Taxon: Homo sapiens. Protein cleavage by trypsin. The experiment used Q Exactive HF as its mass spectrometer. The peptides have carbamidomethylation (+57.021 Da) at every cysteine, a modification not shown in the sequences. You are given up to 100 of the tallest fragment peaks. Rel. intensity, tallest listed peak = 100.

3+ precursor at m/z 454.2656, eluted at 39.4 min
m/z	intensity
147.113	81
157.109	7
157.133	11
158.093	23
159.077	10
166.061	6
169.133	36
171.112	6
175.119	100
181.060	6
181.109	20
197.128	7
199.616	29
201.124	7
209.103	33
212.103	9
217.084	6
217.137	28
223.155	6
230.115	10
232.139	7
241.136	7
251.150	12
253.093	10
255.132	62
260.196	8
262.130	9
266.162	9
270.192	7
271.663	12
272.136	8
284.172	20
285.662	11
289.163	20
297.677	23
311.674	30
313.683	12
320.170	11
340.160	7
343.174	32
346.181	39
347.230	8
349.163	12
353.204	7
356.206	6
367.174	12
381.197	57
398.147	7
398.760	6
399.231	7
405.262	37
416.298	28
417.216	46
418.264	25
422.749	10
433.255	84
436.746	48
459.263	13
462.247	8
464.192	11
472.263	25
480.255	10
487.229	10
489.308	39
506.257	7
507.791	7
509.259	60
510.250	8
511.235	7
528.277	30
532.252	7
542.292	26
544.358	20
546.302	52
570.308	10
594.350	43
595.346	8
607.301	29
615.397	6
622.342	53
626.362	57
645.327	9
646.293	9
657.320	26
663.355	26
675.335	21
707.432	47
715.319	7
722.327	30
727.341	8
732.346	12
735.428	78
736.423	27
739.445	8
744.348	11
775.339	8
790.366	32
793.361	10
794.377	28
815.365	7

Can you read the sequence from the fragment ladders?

The precursor at m/z 454.2656, charge 3+, has a neutral mass of 1359.775 Da.

y series | from C-terminus | start H2O + H+ (19.018):
y1 147.113: +128.095 = K
y2 260.196: +113.083 = L/I
y3 347.230: +87.034 = S
y4 418.264: +71.034 = A
y5 489.308: +71.044 = A
y6 626.362: +137.054 = H
y7 739.445: +113.083 = L/I
How far from the last y ion to MH+? 621.34 = a stretch that the mass alone does not identify

b ladder as read from the N-terminus, with a proton (1.007) as the base:
b? 381.197: +380.190 = a stretch that the mass alone does not identify
b? 509.259: +128.062 = Q
b? 622.342: +113.083 = L/I
b? 735.428: +113.086 = L/I

So far the sequence reads <380.190>QLLHAASLK, with masses in place of the unread parts. Mass does not tell L from I, so L stands for either.

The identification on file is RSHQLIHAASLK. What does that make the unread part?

380.190 = RSH (calculated 380.192)
The peptide's calculated mass is 1359.774 Da.

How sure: secure
Peak labels:
- y1+, 147.113
- y4-NH3++, 201.124
- int. AAS-H2O, 212.103
- int. AAS, 230.115
- b4++, 255.132
- y2+, 260.196
- b5++, 311.674
- y6++, 313.683
- y3+, 347.230
- a3+, 353.204
- int. HAAS, 367.174
- b3+, 381.197
- y4+, 418.264
- b7++, 436.746
- b8++, 472.263
- y5+, 489.308
- b9++, 507.791
- b4+, 509.259
- b10-H2O++, 542.292
- a5+, 594.350
- b5+, 622.342
- y6+, 626.362
- a6+, 707.432
- b6+, 735.428
- y7+, 739.445